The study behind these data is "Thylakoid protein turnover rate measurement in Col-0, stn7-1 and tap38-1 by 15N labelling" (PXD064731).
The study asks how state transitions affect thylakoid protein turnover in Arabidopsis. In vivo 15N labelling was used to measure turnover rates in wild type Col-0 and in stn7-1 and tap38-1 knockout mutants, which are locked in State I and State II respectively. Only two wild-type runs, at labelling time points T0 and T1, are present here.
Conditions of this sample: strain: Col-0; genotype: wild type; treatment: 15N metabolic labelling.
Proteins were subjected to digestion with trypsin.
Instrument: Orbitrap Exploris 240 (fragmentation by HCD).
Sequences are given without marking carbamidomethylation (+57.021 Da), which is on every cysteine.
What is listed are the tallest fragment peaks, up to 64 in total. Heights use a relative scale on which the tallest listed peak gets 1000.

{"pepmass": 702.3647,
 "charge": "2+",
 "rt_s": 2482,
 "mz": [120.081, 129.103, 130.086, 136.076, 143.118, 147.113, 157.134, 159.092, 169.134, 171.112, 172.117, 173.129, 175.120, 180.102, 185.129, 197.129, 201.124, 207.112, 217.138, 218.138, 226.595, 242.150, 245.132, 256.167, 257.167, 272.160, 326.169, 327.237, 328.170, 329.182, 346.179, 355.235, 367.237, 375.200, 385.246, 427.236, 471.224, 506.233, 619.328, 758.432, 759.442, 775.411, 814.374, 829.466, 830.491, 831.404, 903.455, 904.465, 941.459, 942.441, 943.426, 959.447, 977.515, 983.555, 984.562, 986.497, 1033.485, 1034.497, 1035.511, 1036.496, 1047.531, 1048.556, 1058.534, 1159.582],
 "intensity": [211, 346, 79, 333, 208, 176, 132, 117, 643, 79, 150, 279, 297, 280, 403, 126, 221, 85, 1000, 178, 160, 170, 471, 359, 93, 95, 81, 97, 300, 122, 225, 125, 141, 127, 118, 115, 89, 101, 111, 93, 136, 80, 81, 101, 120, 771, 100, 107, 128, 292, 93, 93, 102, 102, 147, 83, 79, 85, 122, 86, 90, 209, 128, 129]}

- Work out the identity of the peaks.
  y(1) +K (147.113), y(3) +NN (375.200), y(5) +LM (619.328), y(7) +PD (831.404), y(9) +VQ (1058.534), y(10) +T (1159.582), b(2) +ML (245.132), b(3) +T (346.179), y(1)-H2O (129.103), y(1)-NH3 (130.086), y(7)-NH3 (814.374), y(8)-H2O (941.459), y(8)-NH3 (942.441), y(8)-H2O^2 (471.224), b(3)-H2O (328.170), b(4)-H2O (427.236), a(2) (217.138), internal PDL (326.169), internal TVQ (329.182)

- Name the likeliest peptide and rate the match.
  MLTVQPDLMNNK, 0.90

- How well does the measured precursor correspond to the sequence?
  Calc. m/z 702.3547, error +14.2 ppm.